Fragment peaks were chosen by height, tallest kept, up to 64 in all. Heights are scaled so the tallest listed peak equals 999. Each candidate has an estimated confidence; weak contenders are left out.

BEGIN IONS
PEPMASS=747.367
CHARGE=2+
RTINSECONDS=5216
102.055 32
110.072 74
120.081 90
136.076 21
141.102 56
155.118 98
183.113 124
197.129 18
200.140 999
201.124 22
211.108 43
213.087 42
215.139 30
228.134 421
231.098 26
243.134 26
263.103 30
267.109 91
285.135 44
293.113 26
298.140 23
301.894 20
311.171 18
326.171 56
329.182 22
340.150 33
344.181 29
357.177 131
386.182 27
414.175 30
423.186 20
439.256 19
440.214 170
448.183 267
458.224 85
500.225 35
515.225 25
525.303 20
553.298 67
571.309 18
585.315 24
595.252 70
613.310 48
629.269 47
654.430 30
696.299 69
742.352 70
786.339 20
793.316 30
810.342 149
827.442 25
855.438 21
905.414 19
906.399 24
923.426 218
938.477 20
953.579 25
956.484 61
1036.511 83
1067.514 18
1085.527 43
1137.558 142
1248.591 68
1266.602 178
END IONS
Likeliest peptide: NIETIINTFHQ[Deamidated]Y
Posterior probability: 0.99
Modifications: deamidation on Q11
Measured neutral mass: 1492.719 Da
Residues whose order the peaks leave open: N1-I2, H10-Y12
Assignments: imm. E (102.055), imm. H (110.072), imm. F (120.081), imm. Y (136.076), internal-TI-18 (197.129), a(2) (200.140), b(2)-17 (211.108), internal-ET-18 (213.087), internal-TI (215.139), b(2) (228.134), internal-ET (231.098), internal-IE (243.134), internal-HQ[Deamidated] (267.109), internal-FH (285.135), y(2)-18 (293.113), internal-IET-18 (326.171), a(3) (329.182), b(3)-17 (340.150), internal-IET (344.181), b(3) (357.177), internal-TFH (386.182), internal-FHQ[Deamidated] (414.175), b(4)-18 (440.214), y(3) (448.183), b(4) (458.224), internal-NTFH (500.225), internal-TFHQ[Deamidated] (515.225), b(5)-18 (553.298), b(5) (571.309), y(4) (595.252), y(5) (696.299), y(6)-17 (793.316), y(6) (810.342), y(7)-18 (905.414), y(7)-17 (906.399), y(7) (923.426), y(8) (1036.511), y(9) (1137.558), y(10)-18 (1248.591), y(10) (1266.602)

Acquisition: The specimen is from Homo sapiens. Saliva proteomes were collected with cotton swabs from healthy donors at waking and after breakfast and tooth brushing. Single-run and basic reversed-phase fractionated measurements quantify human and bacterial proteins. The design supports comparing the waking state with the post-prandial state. The sample: material: saliva; clinical group: healthy; fraction: 3. Fragmentation was carried out by HCD.